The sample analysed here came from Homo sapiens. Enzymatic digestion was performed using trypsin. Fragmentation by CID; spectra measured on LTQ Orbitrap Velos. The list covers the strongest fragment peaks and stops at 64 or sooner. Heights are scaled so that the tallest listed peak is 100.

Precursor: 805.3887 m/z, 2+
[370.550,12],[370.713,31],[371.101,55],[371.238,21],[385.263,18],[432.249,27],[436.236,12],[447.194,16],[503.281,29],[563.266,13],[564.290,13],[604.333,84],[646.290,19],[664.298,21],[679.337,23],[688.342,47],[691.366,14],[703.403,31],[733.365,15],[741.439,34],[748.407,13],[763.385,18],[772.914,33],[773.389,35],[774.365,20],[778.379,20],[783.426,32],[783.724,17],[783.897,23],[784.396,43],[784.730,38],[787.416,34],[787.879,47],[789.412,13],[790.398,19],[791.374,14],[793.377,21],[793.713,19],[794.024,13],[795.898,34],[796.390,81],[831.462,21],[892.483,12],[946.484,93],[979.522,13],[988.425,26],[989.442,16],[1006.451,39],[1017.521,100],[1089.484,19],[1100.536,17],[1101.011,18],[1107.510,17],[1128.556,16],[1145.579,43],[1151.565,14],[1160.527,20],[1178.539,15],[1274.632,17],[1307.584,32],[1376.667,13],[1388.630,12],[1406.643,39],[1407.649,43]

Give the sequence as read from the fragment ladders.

For the precursor at m/z 805.3887 in charge state 2+, the neutral mass is 1608.763 Da.

The y ladder begins at 19.018 (water plus a proton) and is read from the C-terminus:
y? 432.249: +413.231 = an open gap
y? 503.281: +71.032 = A
y? 604.333: +101.052 = T
y? 703.403: +99.070 = V
y? 831.462: +128.059 = Q
y? 946.484: +115.022 = D
y? 1017.521: +71.037 = A
y? 1145.579: +128.058 = Q
y? 1274.632: +129.053 = E
Mass difference, last y ion to MH+: 335.14 = an open gap

From the N-terminus, the b series, with one proton (1.007) as its origin:
b? 664.298: +663.291 = an open gap
b? 1006.451: +342.153 = an open gap
b? 1107.510: +101.059 = T
b? 1178.539: +71.029 = A
b? 1307.584: +129.045 = E
b? 1406.643: +99.059 = V
From the final b ion to the whole peptide (MH+ minus water): 185.12 = a mass that would fit G + K

Partial sequence: {335.14}EQADQVTAEV{185.12}.

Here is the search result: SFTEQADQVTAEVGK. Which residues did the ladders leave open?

SFT weighs 335.148, for the gap of 335.14.
GK weighs 185.116, for the gap of 185.12.
Calculated mass 1608.763 Da; observed 1608.763 Da.

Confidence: very high, 99%
Labelled peaks: 432.25 y4, 447.19 b4-H2O, 503.28 y5, 564.29 y11-H2O++, 604.33 y6, 646.29 b6-H2O, 664.30 b6, 679.34 y13-H2O++, 688.34 y13++, 703.40 y7, 796.39 p-H2O++, 831.46 y8, 946.48 y9, 1006.45 b9, 1017.52 y10, 1089.48 b10-H2O, 1107.51 b10, 1128.56 y11-NH3, 1145.58 y11, 1160.53 b11-H2O, 1178.54 b11, 1274.63 y12, 1307.58 b12, 1388.63 b13-H2O, 1406.64 b13, 1407.65 b13 iso1